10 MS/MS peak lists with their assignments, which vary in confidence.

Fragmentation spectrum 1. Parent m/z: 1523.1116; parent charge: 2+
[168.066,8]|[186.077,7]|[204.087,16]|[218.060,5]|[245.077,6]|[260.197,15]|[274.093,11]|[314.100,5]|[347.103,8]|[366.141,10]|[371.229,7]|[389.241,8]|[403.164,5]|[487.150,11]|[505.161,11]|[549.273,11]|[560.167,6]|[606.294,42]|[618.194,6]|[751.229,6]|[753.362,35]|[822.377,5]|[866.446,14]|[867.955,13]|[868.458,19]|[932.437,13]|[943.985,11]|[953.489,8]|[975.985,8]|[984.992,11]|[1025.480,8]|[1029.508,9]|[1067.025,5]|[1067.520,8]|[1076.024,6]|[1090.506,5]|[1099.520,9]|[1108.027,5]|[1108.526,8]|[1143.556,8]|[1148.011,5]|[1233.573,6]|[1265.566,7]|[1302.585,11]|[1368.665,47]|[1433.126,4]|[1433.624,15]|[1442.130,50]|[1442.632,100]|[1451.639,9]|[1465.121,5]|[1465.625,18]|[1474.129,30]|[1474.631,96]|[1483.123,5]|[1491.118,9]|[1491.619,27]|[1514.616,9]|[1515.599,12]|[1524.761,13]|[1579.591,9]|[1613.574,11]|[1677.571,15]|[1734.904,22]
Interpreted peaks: 260.20 [y2], 389.24 [y3], 549.27 [y4], 606.29 [y5], 753.36 [y6], 866.45 [y7], 1029.51 [y8], 1143.56 [y9], 1368.67 [y11], 1524.76 [y12], 1734.90 [y14], 867.96 [y14++], 1148.01 [y18++], 505.16 [b4], 751.23 [b6], 1677.57 [b13], 371.23 [y3-H2O], 1265.57 [y21-H3PO4++], 487.15 [b4-H2O], 618.19 [b5-H2O], 1579.59 [b13-H3PO4], 1613.57 [b13-CH4SO], 1474.13 [p-H3PO4++], 1491.12 [p-CH4SO++], 1514.62 [p-NH3++], 347.10 [int. GC(cam)E], 403.16 [int. C(cam)EL], 868.46 [y14++ 13C], 1474.63 [p-H3PO4++ 13C], 1491.62 [p-CH4SO++ 13C]
ID: (ac)-MEDSMDM(ox)DMS(ph)PLRPQNYLFGC(cam)ELK (confidence 98%)
Measured neutral mass: 3044.209 Da; Order not shown by the fragments: M1-S4, M5-D6, M7-S10, P11-L12, P14-Q15, L23-K24

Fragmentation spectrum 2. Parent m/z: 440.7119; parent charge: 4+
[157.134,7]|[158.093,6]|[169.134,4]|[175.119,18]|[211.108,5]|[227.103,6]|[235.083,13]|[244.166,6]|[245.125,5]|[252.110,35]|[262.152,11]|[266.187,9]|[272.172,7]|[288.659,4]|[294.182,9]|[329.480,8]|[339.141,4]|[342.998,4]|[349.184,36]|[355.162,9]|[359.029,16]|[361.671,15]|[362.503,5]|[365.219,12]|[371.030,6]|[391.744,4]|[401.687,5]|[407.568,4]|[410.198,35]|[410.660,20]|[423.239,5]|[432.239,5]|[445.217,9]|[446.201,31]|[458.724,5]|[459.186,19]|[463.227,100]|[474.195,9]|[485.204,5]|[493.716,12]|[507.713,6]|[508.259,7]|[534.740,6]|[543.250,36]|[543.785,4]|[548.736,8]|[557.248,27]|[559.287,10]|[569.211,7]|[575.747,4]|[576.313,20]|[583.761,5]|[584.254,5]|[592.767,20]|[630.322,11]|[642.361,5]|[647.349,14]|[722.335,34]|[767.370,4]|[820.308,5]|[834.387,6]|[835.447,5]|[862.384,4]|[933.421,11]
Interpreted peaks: 175.12 [y1], 262.15 [y2], 349.18 [y3], 463.23 [y4], 576.31 [y5], 288.66 [y5++], 647.35 [y6], 252.11 [b2], 339.14 [b3], 820.31 [b7], 410.66 [b7++], 459.19 [b8++], 507.71 [b9++], 557.25 [b10++], 592.77 [b11++], 158.09 [y1-NH3], 245.13 [y2-NH3], 445.22 [y4-H2O], 446.20 [y4-NH3], 559.29 [y5-NH3], 630.32 [y6-NH3], 235.08 [b2-NH3], 722.34 [b7-H3PO4], 361.67 [b7-H3PO4++], 410.20 [b8-H3PO4++], 458.72 [b9-H3PO4++], 508.26 [b10-H3PO4++], 548.74 [b10-NH3++], 583.76 [b11-H2O++], 584.25 [b11-NH3++], 294.18 [int. PPV], 365.22 [int. PPVA]
ID: NHSGS(ph)RTPPVALNSSR (confidence 65%); NHSGSRT(ph)PPVALNSSR (confidence 20%); NHS(ph)GSRTPPVALNSSR (confidence 15%)
Measured neutral mass: 1758.818 Da

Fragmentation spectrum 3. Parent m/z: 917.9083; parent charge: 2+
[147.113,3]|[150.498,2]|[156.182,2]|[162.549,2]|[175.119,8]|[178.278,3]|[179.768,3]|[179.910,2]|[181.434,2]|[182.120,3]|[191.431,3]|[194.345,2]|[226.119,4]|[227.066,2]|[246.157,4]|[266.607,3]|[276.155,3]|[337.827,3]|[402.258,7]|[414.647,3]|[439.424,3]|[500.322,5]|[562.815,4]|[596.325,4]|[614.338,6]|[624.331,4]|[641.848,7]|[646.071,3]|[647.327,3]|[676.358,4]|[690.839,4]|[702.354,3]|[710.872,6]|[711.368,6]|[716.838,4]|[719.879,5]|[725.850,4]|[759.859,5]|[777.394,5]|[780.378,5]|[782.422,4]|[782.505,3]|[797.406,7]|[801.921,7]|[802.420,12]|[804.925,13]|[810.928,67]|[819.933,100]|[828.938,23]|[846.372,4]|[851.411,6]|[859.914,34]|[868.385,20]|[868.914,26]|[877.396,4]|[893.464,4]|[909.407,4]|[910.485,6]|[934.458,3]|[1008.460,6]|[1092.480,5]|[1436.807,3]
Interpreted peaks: 175.12 [y1], 246.16 [y2], 402.26 [y3], 614.34 [y5], 1008.46 [y8], 647.33 [y11++], 690.84 [y12++], 596.33 [y5-H2O], 797.41 [y7-H3PO4], 910.49 [y8-H3PO4], 562.82 [y10-H3PO4++], 641.85 [y12-H3PO4++], 868.91 [p-H3PO4++], 909.41 [p-NH3++]
ID: LSSS(ph)SATLLNS(ph)PDRAR (confidence 45%); LS(ph)SSSATLLNS(ph)PDRAR (confidence 40%); LSS(ph)SSATLLNS(ph)PDRAR (confidence 15%)
Measured neutral mass: 1833.802 Da

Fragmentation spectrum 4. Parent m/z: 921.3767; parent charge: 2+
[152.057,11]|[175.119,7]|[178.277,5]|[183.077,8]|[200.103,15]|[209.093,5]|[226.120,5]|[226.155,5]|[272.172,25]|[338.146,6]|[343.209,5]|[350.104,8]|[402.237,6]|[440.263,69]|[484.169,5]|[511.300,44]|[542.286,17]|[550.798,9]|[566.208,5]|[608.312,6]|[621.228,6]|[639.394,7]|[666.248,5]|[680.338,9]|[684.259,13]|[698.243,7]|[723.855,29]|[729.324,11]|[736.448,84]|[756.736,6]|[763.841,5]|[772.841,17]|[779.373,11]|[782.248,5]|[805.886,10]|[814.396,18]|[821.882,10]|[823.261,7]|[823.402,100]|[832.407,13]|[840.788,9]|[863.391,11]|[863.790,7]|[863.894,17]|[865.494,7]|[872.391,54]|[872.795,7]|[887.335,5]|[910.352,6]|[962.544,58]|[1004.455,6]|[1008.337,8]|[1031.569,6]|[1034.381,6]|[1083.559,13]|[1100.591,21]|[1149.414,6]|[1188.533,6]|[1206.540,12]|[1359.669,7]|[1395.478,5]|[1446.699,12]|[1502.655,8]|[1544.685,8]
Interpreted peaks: 175.12 [y1], 272.17 [y2], 343.21 [y3], 440.26 [y4], 511.30 [y5], 639.39 [y6], 736.45 [y7], 865.49 [y8], 962.54 [y9], 200.10 [b2], 1031.57 [y10-H3PO4], 729.32 [y14-H3PO4++], 1544.69 [y15-H3PO4], 772.84 [y15-H3PO4++], 183.08 [b2-NH3], 1008.34 [b10-H3PO4], 872.39 [p-H3PO4++], 226.16 [int. PK]
ID: AQSGSDS(ph)S(ph)PEPKAPAPR (confidence 55%); AQSGS(ph)DSS(ph)PEPKAPAPR (confidence 35%)
Measured neutral mass: 1840.739 Da

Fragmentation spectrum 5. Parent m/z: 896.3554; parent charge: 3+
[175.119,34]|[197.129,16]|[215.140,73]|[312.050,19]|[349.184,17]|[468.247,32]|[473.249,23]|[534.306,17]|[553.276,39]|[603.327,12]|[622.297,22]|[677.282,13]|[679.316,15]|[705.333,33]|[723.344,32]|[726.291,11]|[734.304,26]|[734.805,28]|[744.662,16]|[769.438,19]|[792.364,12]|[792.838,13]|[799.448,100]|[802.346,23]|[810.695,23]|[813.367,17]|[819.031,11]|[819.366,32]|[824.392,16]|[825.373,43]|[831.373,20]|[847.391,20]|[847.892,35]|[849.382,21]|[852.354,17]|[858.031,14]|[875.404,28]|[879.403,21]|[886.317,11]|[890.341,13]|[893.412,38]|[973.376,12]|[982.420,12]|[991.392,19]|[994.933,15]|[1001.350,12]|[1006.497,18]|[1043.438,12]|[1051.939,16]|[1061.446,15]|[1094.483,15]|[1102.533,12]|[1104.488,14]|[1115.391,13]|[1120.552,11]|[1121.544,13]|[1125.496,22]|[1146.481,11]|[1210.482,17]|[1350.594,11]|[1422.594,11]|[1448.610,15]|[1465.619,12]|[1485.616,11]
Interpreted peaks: none made
ID: unidentified
Measured neutral mass: 2686.044 Da

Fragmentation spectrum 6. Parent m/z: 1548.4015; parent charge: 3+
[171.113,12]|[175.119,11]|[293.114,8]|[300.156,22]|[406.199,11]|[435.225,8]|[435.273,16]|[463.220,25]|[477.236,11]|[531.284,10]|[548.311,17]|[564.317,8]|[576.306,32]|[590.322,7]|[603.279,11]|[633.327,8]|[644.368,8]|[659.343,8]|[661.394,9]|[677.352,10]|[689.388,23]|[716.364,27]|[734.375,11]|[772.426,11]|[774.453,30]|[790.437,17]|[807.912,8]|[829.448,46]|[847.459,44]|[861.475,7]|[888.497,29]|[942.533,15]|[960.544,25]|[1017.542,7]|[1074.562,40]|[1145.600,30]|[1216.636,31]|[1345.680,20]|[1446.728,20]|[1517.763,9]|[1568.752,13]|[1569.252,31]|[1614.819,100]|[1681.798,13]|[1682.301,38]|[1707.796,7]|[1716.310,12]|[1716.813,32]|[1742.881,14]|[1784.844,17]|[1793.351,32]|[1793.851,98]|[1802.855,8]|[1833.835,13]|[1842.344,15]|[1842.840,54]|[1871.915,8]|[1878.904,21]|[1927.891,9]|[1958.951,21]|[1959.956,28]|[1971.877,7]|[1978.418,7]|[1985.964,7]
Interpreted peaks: 175.12 [y1], 435.27 [y3], 564.32 [y4], 774.45 [y6], 888.50 [y7], 1017.54 [y8], 1074.56 [y9], 1145.60 [y10], 1216.64 [y11], 1345.68 [y12], 1446.73 [y13], 1517.76 [y14], 1614.82 [y15], 807.91 [y15++], 1742.88 [y16], 1871.92 [y17], 1958.95 [y18], 1568.75 [y29++], 1681.80 [y31++], 1842.34 [y34++], 171.11 [b2], 300.16 [b3], 463.22 [b4], 576.31 [b5], 689.39 [b6], 790.44 [b7], 847.46 [b8], 960.54 [b9], 1927.89 [b18], 1716.31 [y32-H3PO4++], 1793.35 [y34-H3PO4++], 1833.84 [y34-NH3++], 772.43 [b7-H2O], 829.45 [b8-H2O], 942.53 [b9-H2O], 435.23 [a4], 548.31 [a5], 661.39 [a6], 293.11 [int. EY], 406.20 [int. EYL], 1569.25 [y29++ 13C], 1682.30 [y31++ 13C], 1716.81 [y32-H3PO4++ 13C], 1793.85 [y34-H3PO4++ 13C], 1842.84 [y34++ 13C], 1959.96 [y18 13C]
ID: AVEYLLTGIPGS(ph)PEPEHGSVQESQVSEQPATEAAGENPLEFLR (confidence 98%)
Measured neutral mass: 4642.183 Da; Order not shown by the fragments: A1-V2, P10-S12, P13-E14, P15-G18, S19-V25, P38-L39, F41-L42

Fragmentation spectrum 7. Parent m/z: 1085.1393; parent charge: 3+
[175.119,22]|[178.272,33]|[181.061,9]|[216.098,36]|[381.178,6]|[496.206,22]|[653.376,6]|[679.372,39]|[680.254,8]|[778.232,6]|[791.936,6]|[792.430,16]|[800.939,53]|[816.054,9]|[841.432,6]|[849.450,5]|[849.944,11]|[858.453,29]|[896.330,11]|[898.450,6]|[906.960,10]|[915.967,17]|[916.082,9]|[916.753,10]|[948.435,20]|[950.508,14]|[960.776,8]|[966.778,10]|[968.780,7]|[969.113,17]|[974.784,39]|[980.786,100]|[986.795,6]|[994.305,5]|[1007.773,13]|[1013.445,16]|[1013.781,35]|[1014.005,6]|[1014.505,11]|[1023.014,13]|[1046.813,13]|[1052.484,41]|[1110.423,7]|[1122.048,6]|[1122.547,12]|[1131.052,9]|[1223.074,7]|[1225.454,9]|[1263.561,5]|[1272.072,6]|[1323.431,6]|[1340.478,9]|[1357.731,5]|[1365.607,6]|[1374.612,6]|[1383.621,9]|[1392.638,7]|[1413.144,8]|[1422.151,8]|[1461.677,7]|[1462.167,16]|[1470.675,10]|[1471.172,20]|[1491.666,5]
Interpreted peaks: none made
ID: unknown
Measured neutral mass: 3252.396 Da

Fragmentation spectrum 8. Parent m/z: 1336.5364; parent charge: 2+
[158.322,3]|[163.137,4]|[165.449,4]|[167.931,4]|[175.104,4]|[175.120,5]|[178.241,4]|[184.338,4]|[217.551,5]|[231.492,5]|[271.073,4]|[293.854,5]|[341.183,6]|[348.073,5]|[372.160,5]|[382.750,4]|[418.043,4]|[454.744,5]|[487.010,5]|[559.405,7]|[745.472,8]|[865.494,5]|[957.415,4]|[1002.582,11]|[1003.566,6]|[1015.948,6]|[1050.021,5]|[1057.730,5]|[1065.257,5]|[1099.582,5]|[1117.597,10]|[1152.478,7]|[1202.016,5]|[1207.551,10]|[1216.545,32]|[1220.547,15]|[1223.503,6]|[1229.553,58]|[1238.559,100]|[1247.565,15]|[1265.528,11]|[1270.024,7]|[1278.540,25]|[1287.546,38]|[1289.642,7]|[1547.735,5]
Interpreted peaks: none made
ID: unassigned
Measured neutral mass: 2671.058 Da

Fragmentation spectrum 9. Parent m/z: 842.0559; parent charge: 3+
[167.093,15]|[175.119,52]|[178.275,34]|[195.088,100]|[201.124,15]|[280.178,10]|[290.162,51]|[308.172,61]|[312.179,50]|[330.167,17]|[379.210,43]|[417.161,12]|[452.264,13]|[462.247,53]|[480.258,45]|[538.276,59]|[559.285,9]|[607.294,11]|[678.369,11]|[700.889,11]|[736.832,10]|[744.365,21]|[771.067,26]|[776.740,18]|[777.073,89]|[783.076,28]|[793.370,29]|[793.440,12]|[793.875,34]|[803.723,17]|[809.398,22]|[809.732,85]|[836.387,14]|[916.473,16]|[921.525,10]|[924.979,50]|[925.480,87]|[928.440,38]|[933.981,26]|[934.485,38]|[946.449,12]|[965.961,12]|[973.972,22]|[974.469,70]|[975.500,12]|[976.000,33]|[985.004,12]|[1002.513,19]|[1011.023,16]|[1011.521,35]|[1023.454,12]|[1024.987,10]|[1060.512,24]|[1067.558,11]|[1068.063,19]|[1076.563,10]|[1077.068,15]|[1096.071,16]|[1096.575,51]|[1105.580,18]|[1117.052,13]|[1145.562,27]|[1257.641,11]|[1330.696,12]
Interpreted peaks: 175.12 [y1], 312.18 [y2], 538.28 [y4], 195.09 [b2], 308.17 [b3], 379.21 [b4], 480.26 [b5], 607.29 [y5-H3PO4], 928.44 [y8-H3PO4], 973.97 [y17-H3PO4++], 290.16 [b3-H2O], 462.25 [b5-H2O], 700.89 [b14-H3PO4++], 167.09 [a2], 280.18 [a3], 452.26 [a5], 809.40 [p-H3PO4+++], 836.39 [p-NH3+++]
ID: HGLATPPLSSTLRS(ph)PSHS(ph)PEHR (confidence 70%); HGLATPPLS(ph)STLRSPSHS(ph)PEHR (confidence 5%); something else (confidence 25%)
Measured neutral mass: 2523.146 Da

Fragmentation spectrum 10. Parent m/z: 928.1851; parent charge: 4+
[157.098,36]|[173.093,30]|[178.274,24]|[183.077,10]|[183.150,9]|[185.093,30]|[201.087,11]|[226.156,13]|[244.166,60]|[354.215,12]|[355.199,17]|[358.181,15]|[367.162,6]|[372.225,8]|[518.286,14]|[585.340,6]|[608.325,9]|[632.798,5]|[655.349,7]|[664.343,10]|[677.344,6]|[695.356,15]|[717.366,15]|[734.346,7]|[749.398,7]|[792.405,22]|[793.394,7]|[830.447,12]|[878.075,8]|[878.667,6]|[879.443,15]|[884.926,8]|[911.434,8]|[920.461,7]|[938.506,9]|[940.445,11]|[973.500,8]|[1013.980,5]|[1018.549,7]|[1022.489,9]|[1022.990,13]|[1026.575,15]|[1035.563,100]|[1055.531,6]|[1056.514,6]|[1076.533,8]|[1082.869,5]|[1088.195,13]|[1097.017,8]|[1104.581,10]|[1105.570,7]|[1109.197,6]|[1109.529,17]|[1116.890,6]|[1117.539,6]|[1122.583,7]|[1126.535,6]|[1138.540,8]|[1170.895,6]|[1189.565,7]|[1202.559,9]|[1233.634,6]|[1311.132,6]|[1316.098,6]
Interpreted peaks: none made
ID: no peptide assigned
Measured neutral mass: 3708.711 Da

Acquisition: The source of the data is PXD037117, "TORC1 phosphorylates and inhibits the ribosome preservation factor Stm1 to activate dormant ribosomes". Species listed for the study: Saccharomyces cerevisiae and Homo sapiens. MS used: Orbitrap Fusion Lumos.